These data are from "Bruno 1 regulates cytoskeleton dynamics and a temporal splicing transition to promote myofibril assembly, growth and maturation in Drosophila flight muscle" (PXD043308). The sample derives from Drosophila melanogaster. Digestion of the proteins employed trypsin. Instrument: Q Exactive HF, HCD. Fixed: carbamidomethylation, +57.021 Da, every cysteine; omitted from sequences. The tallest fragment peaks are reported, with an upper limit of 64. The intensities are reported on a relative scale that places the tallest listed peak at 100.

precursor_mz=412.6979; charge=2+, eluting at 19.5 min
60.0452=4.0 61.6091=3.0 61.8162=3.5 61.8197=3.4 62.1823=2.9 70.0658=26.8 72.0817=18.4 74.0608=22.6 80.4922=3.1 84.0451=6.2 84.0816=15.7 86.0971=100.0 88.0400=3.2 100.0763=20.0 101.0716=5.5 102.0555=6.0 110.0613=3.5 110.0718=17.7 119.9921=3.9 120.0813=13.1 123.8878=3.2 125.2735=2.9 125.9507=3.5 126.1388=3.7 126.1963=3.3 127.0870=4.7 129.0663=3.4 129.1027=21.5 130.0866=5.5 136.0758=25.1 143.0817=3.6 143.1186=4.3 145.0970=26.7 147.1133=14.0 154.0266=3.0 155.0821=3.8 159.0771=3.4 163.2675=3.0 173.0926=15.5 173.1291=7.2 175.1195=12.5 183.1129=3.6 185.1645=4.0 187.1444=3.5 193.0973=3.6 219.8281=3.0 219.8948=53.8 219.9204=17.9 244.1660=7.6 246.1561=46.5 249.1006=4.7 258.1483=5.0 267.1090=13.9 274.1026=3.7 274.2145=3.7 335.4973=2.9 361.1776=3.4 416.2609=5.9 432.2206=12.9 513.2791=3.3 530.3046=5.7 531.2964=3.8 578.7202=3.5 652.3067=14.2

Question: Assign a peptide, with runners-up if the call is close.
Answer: {"ATGYADAR": 0.98}

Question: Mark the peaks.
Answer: 74.0608 -> imm(T); 88.0400 -> imm(D); 136.0758 -> imm(Y); 145.0970 -> a2; 155.0821 -> b2-H2O; 173.0926 -> b2; 175.1195 -> y1; 246.1561 -> y2; 432.2206 -> y4; 652.3067 -> y6

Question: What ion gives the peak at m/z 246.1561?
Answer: What appears at m/z 246.1561 is y2, namely the last 2 residues (AR), charge 1+.

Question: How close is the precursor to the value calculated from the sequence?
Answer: Taking 412.6985 as the calculated m/z, the error equals -1.4 ppm.